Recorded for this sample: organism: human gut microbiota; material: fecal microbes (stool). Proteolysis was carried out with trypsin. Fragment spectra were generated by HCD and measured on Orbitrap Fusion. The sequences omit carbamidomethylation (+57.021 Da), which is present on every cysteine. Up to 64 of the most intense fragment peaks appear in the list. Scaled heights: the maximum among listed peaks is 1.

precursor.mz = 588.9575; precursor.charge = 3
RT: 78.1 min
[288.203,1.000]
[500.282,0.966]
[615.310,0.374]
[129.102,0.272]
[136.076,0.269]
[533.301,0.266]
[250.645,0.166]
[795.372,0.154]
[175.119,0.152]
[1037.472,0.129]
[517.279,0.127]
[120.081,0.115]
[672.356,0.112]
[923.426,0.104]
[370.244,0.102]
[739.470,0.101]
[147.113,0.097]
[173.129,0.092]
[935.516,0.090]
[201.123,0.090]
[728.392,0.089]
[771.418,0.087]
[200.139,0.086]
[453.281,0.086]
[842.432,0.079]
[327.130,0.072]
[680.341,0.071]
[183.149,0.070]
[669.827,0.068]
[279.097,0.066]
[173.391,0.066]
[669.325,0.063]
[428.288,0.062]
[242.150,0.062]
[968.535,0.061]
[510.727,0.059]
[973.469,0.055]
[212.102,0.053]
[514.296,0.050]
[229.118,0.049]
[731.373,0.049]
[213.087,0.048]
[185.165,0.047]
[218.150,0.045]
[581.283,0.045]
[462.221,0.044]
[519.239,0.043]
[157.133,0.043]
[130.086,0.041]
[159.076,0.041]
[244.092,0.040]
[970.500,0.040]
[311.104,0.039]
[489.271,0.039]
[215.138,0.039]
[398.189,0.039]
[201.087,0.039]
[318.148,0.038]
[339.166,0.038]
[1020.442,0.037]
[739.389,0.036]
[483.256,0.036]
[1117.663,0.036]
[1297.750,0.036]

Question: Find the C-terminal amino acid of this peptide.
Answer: R, that is, arginine.

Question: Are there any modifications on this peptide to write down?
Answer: Yes. Modification entry: oxidation on M5.

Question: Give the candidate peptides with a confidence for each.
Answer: KAGIM[Oxidation]YDENLNPDIR (prob. 99%)

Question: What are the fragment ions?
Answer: y1 at 175.119, y2 at 288.203, y4 at 500.282, y4 2+ at 250.645, y8 at 970.500, b2 at 200.139, b4 at 370.244, b5 at 517.279, b6 at 680.341, b7 at 795.372, b7 2+ at 398.189, y4-NH3 at 483.256, b3-H2O 2+ at 120.081, b5-CH4SO at 453.281, b7-CH4SO at 731.373, b9-H2O at 1020.442, b9-H2O 2+ at 510.727, internal DI-CO at 201.123, internal NP at 212.102, internal PD at 213.087, internal DI at 229.118, internal AGI at 242.150, internal EN at 244.092, internal YD at 279.097, internal M[Oxidation]Y at 311.104, internal GIM[Oxidation] at 318.148, internal NPD at 327.130, immonium Y at 136.076

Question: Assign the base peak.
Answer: That peak, m/z 288.203, is y2: the last 2 residues (IR), charge 1+.